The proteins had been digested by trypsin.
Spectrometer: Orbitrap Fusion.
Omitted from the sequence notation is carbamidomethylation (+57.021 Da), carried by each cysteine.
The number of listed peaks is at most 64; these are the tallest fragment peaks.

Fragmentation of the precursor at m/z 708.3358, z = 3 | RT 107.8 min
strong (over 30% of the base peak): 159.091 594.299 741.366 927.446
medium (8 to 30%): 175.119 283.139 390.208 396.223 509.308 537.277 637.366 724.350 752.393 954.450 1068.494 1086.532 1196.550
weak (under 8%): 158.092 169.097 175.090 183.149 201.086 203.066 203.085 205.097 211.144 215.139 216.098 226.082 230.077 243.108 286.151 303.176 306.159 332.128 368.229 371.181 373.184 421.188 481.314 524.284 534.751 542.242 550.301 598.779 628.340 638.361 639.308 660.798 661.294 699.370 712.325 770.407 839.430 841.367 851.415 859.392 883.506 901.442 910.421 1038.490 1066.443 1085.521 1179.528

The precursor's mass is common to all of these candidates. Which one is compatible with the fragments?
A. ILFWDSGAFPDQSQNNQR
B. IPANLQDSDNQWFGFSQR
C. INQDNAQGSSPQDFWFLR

B - IPANLQDSDNQWFGFSQR. b and y ions matched in the spectrum: 2 for A, 16 for B and 2 for C.

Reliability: confident, 98%
Annotation:
* 158.092 = y1-NH3
* 159.091 = immonium W
* 169.097 = int(PA)
* 175.119 = y1
* 183.149 = a2
* 203.066 = int(DS)
* 205.097 = int(FG)
* 211.144 = b2
* 216.098 = int(SQ)
* 230.077 = int(DN)
* 243.108 = int(NQ)
* 283.139 = int(PAN)
* 286.151 = y2-NH3
* 303.176 = y2
* 368.229 = a4
* 373.184 = y3-NH3
* 390.208 = y3
* 396.223 = b4
* 481.314 = a5
* 509.308 = b5
* 524.284 = int(PANLQ)
* 537.277 = y4
* 594.299 = y5
* 637.366 = b6
* 639.308 = int(PANLQD)
* 741.366 = y6
* 752.393 = b7
* 839.430 = b8
* 910.421 = y7-NH3
* 927.446 = y7
* 954.450 = b9
* 1068.494 = b10
* 1179.528 = b11-NH3
* 1196.550 = b11